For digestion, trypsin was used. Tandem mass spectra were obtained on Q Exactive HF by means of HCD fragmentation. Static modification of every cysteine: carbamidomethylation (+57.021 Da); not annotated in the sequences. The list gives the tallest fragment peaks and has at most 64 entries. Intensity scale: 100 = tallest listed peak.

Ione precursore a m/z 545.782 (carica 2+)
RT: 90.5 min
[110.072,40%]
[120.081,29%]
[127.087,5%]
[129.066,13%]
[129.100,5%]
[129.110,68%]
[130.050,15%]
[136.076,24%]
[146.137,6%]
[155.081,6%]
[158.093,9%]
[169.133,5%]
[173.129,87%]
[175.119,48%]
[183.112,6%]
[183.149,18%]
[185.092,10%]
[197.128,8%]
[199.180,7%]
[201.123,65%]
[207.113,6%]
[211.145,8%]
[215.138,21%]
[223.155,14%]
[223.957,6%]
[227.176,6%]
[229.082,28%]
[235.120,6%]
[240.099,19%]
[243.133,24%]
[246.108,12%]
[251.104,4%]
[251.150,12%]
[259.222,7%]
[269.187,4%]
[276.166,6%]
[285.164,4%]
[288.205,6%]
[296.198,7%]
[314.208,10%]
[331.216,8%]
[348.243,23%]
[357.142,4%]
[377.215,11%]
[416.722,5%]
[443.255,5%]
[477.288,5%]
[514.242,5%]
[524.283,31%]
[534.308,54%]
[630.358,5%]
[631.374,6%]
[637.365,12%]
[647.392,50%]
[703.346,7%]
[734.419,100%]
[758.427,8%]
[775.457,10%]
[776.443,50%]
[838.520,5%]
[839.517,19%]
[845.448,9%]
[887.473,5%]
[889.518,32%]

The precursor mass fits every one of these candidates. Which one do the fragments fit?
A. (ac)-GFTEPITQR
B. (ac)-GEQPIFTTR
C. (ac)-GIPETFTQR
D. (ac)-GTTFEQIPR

Best fit: B
Matched b and y ions per candidate: 1 for A, 8 for B, 1 for C and 1 for D.

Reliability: 0.99
Peak identities: imm. F (120.081); y1-NH3 (158.093); y1 (175.119); b2 (229.082); y2 (276.166); b3 (357.142); y3 (377.215); y4 (524.283); y5 (637.365); y6 (734.419); y7-NH3 (845.448)